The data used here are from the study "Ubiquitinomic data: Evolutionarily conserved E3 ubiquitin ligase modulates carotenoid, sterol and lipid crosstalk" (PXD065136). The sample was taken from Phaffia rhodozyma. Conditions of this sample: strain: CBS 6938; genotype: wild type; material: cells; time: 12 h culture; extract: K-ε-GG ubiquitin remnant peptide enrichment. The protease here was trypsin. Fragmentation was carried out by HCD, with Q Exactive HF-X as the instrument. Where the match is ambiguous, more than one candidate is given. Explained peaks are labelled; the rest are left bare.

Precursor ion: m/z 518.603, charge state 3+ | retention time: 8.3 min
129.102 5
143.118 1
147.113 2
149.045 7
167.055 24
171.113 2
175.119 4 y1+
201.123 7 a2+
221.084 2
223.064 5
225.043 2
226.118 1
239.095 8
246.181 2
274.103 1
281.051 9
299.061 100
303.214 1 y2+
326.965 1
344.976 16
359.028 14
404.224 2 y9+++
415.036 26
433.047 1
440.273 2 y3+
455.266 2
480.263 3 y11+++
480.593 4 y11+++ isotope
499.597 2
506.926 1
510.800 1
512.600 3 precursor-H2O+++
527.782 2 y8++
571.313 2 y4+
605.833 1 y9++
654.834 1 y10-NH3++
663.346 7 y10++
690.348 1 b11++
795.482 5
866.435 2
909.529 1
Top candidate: DLDRPGSK[GG]MHKR (probable, 90%)
Chemical formula: C63H108N24O20S | Calculated monoisotopic mass: 1552.7892 Da | Share of listed intensity explained: 15% | Cleavages seen: 8 of 11 | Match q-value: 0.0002 | Protein: 60s ribosomal protein l3 (A0A0F7SSD0) | Location: 59-70 | Observed mass: 1552.787 Da